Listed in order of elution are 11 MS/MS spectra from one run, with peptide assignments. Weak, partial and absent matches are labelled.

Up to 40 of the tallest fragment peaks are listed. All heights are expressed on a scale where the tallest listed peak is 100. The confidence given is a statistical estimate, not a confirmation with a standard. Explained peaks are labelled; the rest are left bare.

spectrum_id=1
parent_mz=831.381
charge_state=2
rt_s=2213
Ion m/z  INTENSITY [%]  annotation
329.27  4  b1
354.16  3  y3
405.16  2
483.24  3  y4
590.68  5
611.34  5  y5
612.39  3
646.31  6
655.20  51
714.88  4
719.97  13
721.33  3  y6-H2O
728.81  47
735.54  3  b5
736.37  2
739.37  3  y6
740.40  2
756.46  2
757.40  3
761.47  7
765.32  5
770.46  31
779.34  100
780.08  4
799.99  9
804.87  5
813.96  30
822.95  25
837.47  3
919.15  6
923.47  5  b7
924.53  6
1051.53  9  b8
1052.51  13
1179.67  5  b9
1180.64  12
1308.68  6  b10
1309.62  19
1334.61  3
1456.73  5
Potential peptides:
#1 [+229.1629]-VGSDM[+15.9949]TSQQEFTS: 90%
Matched intensity: 10% | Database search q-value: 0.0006 | Taxon: Homo sapiens

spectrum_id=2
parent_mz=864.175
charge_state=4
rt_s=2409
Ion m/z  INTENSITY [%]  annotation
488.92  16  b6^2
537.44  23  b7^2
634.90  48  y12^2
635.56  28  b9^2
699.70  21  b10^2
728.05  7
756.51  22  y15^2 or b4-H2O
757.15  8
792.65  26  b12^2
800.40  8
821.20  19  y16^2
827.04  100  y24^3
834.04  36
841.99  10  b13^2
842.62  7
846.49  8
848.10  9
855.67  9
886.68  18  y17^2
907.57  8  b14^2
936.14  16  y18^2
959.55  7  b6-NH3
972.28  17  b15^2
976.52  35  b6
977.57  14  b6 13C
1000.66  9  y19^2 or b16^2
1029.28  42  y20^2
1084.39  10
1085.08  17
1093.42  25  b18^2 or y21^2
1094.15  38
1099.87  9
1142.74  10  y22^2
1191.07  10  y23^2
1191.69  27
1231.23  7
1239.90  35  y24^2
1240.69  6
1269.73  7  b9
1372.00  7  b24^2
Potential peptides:
#1 [+229.1629]-RPQYSN[+0.9840]PPVQGEVMEGADNQGAGEQGRPVR: 65%
#2 [+229.1629]-RPQ[+0.9840]YSNPPVQGEVMEGADNQGAGEQGRPVR: 15%
#3 [+229.1629]-R[+0.9840]PQYSNPPVQGEVMEGADNQGAGEQGRPVR: 10%
Taxon: Homo sapiens

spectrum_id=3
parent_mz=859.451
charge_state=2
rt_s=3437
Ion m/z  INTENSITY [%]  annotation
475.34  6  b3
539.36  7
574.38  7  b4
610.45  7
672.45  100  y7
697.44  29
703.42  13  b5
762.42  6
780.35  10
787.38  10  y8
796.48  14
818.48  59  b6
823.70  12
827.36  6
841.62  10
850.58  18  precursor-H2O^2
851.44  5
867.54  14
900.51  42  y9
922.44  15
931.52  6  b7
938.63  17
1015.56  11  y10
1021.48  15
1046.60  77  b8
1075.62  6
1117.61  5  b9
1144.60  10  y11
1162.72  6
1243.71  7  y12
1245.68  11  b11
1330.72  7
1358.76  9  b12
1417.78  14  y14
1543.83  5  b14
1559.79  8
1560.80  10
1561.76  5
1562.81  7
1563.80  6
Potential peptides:
#1 [+229.1629]-ASSVEDIDAGAIGQR: 99%
Matched intensity: 65% | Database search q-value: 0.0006 | Taxon: Homo sapiens

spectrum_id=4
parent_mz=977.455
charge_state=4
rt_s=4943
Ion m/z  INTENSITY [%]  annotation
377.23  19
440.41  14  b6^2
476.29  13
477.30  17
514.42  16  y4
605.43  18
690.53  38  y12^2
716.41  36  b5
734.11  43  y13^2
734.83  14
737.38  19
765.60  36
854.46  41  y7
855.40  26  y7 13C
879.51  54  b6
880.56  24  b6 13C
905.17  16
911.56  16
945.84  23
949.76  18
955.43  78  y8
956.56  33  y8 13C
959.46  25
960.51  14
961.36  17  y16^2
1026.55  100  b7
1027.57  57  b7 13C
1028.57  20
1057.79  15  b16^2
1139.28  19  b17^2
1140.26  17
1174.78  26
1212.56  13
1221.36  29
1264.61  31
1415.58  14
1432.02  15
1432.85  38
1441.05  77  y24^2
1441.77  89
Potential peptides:
#1 [+229.1629]-SPSSQYFPSNNYQQQQYYSPQAQTPDQQPNR isolated at M+1: 60%
#2 [+229.1629]-SPSSQYFPSNN[+0.9840]YQQQQYYSPQAQTPDQQPNR: 10%
#3 [+229.1629]-SPSSQYFPSN[+0.9840]NYQQQQYYSPQAQTPDQQPNR: 10%

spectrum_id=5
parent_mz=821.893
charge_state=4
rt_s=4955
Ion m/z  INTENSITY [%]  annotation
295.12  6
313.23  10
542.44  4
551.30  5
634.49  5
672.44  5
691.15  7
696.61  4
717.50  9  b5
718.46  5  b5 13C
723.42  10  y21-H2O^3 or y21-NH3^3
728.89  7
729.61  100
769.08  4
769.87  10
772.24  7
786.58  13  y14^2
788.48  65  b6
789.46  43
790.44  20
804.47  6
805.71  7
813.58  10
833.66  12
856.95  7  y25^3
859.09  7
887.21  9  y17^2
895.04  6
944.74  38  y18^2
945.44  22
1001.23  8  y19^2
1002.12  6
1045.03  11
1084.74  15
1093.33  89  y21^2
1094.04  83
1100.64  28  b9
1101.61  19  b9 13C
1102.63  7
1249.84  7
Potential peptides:
#1 [+229.1629]-SLASEAPSQPSLN[+0.9840]GGSPEGVESQDGVDHFR: 55%
#2 [+229.1629]-SLASEAPSQPSLNGGSPEGVESQ[+0.9840]DGVDHFR: 20%

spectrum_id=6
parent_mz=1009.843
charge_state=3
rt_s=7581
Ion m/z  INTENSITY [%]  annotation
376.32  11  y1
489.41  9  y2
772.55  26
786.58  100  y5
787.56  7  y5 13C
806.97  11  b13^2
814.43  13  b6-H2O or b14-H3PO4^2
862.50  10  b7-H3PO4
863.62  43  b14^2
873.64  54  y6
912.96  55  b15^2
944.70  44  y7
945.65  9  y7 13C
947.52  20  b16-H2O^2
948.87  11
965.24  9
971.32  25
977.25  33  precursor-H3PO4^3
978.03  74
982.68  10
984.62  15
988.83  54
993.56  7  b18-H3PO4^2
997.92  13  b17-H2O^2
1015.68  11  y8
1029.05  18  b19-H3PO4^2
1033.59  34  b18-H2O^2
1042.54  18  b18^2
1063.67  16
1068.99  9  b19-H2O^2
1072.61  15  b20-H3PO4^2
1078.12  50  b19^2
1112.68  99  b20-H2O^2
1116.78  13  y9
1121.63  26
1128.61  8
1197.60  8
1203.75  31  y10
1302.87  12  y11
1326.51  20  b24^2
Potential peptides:
#1 [+229.1629]-SSSSSS[+79.9663]QPEHSAMLVSTAASPSLIK[+229.1629]: 15%
#2 [+229.1629]-SSSS[+79.9663]SSQPEHSAMLVSTAASPSLIK[+229.1629]: 10%
#3 [+229.1629]-SSSSS[+79.9663]SQPEHSAMLVSTAASPSLIK[+229.1629]: 10%
#4 [+229.1629]-SSSSSSQPEHS[+79.9663]AMLVSTAASPSLIK[+229.1629]: 10%

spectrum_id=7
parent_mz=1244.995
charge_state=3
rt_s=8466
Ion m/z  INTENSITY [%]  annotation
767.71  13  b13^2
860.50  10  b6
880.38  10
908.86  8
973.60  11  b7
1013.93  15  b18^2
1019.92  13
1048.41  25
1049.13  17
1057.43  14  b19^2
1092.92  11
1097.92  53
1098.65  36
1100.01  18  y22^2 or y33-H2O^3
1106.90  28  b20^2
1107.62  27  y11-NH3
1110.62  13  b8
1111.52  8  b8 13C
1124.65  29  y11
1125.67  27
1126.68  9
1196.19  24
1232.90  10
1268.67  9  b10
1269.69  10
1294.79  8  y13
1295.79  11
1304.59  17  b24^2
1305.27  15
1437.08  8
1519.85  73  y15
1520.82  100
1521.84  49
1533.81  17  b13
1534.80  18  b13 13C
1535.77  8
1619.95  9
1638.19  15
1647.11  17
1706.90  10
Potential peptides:
#1 [+229.1629]-VSGEEELHTGPPAPQGPLSVPQGLPTQSLASPPAR isolated at M+2: 45%
#2 [+229.1629]-VSGEEELHTGPPAPQ[+0.9840]GPLSVPQGLPTQSLASPPAR isolated at M+1: 30%
#3 [+229.1629]-VSGEEELHTGPPAPQGPLSVPQ[+0.9840]GLPTQSLASPPAR isolated at M+1: 10%
Taxon: Homo sapiens

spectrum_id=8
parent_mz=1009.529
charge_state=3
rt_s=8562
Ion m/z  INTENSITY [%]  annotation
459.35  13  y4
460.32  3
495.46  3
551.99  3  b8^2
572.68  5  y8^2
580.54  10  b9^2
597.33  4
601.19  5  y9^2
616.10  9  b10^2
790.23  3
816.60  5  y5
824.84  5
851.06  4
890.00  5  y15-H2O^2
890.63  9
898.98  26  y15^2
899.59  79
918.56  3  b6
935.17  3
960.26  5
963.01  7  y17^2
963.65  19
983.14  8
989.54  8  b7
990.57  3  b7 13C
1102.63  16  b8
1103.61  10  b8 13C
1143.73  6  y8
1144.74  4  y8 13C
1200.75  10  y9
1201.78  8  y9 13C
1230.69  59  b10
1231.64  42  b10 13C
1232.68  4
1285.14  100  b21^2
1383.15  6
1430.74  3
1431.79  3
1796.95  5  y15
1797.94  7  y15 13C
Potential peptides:
#1 [+229.1629]-EEETEAAIGAPPTATEGPETK[+229.1629]PVLM: 90%
Matched intensity: 69% | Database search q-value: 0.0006 | Taxon: Homo sapiens

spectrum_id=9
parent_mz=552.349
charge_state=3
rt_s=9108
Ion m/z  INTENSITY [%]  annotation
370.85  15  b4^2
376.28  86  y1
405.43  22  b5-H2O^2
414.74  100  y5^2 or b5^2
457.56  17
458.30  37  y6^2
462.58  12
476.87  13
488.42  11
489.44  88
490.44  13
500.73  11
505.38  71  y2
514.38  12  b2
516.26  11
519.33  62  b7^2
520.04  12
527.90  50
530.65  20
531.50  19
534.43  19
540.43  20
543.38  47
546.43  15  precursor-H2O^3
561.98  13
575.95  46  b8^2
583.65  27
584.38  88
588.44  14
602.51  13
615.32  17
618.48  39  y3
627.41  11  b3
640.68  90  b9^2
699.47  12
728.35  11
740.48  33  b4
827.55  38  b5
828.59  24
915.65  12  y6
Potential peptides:
#1 [+229.1629]-FHLISPLIQ[+0.9840]K[+229.1629]: 99%
Matched intensity: 54% | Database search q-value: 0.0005 | Taxon: Homo sapiens

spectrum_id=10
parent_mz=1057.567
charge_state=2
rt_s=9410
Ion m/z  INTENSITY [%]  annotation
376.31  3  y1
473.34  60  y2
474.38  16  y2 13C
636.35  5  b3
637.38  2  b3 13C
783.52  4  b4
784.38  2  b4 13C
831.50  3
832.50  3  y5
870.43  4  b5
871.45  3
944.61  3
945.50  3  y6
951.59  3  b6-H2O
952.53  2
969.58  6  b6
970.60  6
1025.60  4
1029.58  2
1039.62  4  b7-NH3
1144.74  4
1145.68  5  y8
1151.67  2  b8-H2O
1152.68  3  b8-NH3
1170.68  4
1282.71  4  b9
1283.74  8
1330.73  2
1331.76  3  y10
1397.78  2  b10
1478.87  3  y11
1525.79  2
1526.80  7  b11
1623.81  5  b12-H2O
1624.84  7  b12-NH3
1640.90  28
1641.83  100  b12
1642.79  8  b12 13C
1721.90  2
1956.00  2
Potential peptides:
#1 [+229.1629]-YNEFSVSLLN[+0.9840]EDPK[+229.1629]: 65%
#2 [+229.1629]-YNEFSVSLLNEDPK[+229.1629] isolated at M+1: 20%
Taxon: Homo sapiens

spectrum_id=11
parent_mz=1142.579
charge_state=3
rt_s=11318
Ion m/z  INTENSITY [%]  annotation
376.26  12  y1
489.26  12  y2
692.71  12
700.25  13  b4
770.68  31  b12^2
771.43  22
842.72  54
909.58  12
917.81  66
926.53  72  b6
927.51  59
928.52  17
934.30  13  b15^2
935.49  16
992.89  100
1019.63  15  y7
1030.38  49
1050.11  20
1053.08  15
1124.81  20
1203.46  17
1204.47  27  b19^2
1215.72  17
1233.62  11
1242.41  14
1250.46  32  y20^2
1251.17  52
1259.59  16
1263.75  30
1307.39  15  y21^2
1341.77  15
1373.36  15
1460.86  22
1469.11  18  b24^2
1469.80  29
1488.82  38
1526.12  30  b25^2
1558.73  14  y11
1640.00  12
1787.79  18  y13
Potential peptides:
#1 [+229.1629]-HFADLLPGFLQAVNDSC[+57.0215]YQ[+0.9840]NDDSVLK[+229.1629]: 30%
#2 [+229.1629]-HFADLLPGFLQ[+0.9840]AVNDSC[+57.0215]YQNDDSVLK[+229.1629]: 15%
#3 [+229.1629]-HFADLLPGFLQAVNDSC[+57.0215]YQN[+0.9840]DDSVLK[+229.1629]: 10%
#4 [+229.1629]-HFADLLPGFLQAVN[+0.9840]DSC[+57.0215]YQNDDSVLK[+229.1629]: 5%

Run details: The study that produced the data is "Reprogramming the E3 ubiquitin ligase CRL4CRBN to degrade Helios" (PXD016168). This one is from Homo sapiens. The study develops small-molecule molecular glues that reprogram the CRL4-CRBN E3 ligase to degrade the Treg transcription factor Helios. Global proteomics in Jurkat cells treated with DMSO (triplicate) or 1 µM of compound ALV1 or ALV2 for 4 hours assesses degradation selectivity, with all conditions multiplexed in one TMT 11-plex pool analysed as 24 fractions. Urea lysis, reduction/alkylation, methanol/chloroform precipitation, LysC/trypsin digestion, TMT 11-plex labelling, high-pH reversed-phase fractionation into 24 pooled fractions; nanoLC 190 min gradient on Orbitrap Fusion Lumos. Sample conditions: run type: fraction series; strain: Jurkat; material: cells; health: T-cell acute lymphoblastic leukemia cell line; time: 4 hours; tmt channels: vehicle (DMSO) x3, ALV1 1 µM, ALV2 1 µM; fraction: 8. Cleaved with trypsin. Acquisition details: instrument Orbitrap Fusion Lumos, fragmentation CID. Expect fragment mass errors of up to 0.5 m/z.